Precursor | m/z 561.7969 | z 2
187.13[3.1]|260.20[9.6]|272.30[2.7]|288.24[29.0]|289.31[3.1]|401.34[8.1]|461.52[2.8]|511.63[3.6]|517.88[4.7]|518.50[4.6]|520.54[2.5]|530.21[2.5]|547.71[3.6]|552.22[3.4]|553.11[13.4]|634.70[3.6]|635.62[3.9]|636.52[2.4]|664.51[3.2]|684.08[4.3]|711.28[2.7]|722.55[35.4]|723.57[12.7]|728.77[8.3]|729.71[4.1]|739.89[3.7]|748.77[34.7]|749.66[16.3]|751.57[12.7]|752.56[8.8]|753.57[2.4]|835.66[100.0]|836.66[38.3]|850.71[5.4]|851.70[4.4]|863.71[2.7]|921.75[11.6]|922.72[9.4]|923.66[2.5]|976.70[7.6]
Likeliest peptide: TWLSDM[Oxidation]ILK
Est. probability: 0.99
Close rivals: none found
PTMs: oxidation on M6 | Formula: C51H83N11O15S | Protein's organism: Selaginella moellendorffii | Measured neutral mass: 1121.579 Da
Matched peaks:
260.20: y_2 or a_2
288.24: b_2
401.34: b_3
511.63: y_8(2+)
520.54: y_4
553.11: precursor-H2O(2+)
635.62: y_5
722.55: y_6
723.57: y_6 iso1
835.66: y_7
836.66: y_7 iso1
863.71: b_7
976.70: b_8

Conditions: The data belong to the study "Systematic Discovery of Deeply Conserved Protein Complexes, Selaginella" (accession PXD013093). Sample species: Selaginella moellendorffii. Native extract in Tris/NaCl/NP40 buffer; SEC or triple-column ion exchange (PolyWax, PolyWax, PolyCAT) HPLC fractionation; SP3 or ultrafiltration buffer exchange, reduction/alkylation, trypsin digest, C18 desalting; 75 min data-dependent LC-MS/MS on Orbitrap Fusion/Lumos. The sample: run type: fraction series; material: green tissue; extract: native protein extract, size exclusion chromatography; fraction: SEC fraction 20. Peptides were produced with trypsin as the protease. Which instrument? Orbitrap Fusion Lumos. Expect fragment mass errors of up to 0.5 m/z.